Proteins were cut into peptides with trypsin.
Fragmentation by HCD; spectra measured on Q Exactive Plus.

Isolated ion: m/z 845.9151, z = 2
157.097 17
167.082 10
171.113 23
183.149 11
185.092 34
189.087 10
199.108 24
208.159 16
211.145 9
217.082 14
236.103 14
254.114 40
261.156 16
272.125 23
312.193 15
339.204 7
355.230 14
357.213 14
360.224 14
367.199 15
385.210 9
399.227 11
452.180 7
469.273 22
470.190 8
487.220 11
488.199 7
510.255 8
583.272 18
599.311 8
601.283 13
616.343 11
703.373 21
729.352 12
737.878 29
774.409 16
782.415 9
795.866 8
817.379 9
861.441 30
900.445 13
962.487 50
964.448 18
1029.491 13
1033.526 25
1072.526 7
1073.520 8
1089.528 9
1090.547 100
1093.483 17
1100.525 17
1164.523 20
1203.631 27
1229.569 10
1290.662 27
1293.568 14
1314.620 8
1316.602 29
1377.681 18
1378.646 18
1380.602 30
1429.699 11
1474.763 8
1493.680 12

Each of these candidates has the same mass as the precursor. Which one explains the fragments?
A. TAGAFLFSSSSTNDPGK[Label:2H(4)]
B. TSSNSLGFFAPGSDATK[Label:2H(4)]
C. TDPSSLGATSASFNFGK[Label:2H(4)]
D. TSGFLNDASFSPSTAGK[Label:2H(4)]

The answer is TDPSSLGATSASFNFGK[Label:2H(4)], option C. b and y ion matches: 1 for A, 1 for B, 16 for C and 2 for D.

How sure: 0.99
What each peak is: 157.097 [int(PS-CO)], 167.082 [int(PS-H2O)], 171.113 [int(LG)], 185.092 [int(PS)], 189.087 [a2], 208.159 [y2], 217.082 [b2], 254.114 [int(PSS-H2O)], 272.125 [int(PSS)], 355.230 [y3], 385.210 [int(PSSL)], 469.273 [y4], 470.190 [b5-H2O], 488.199 [b5], 583.272 [b6-H2O], 599.311 [y5-NH3], 601.283 [b6], 616.343 [y5], 703.373 [y6], 737.878 [y15^2], 774.409 [y7], 861.441 [y8], 962.487 [y9], 1033.526 [y10], 1073.520 [y11-NH3], 1090.547 [y11], 1203.631 [y12], 1290.662 [y13]